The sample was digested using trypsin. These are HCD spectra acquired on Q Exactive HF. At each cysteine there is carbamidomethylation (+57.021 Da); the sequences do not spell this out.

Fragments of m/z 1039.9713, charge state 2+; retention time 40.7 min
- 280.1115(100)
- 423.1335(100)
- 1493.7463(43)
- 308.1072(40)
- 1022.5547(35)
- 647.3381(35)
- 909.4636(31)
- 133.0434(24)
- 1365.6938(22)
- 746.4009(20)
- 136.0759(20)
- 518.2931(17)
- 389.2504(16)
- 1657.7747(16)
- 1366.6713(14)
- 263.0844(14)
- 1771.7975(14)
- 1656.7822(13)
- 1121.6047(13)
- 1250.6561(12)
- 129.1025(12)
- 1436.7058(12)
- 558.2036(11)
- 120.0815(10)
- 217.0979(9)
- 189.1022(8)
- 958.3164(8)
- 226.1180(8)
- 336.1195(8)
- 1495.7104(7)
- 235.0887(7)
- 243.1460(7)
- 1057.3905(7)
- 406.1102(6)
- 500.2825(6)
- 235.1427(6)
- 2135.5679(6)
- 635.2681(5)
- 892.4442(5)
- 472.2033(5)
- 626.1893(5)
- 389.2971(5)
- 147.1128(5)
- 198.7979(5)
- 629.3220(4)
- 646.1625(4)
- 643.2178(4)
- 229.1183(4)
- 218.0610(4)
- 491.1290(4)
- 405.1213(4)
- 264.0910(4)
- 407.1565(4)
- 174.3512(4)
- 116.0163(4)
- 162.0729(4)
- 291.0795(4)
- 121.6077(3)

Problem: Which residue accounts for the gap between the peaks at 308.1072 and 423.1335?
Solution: Delta = 115.0263; match: aspartate (D) (residue mass 115.0269).

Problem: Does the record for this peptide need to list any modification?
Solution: No, nothing to report.

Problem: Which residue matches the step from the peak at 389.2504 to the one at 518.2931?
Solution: Gap: 129.0427 | Match: glutamate (E) | Residue mass: 129.0426

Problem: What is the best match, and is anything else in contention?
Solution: CFDYGADEVLYVEENKK (99%)

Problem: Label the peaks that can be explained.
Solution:
  120.0815 Imm-F
  129.1025 y1-H2O
  133.0434 a1
  136.0759 Imm-Y
  147.1128 y1
  229.1183 int EV
  243.1460 int NK
  280.1115 a2
  308.1072 b2
  336.1195 int DYG
  389.2504 y3
  405.1213 b3-H2O
  407.1565 int DYGA
  423.1335 b3
  472.2033 int VEEN
  500.2825 y4-H2O
  518.2931 y4
  629.3220 y5-H2O
  643.2178 b5
  647.3381 y5
  746.4009 y6
  892.4442 y7-NH3
  909.4636 y7
  958.3164 b8
  1022.5547 y8
  1057.3905 b9
  1121.6047 y9
  1250.6561 y10
  1365.6938 y11
  1436.7058 y12
  1493.7463 y13
  1656.7822 y14
  1657.7747 y14 13C

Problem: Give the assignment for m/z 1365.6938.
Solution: That's y11 at m/z 1365.6938, in other words the last 11 residues (DEVLYVEENKK), charge 1+.

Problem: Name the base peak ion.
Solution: That peak, m/z 280.1115, is a2: the first 2 residues (CF), charge 1+, minus CO.

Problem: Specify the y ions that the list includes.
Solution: y1, y3, y4, y5, y6, y7, y8, y9, y10, y11, y12, y13 and y14.

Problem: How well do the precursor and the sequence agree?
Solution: Expected m/z 1039.9724; deviation -1.1 ppm.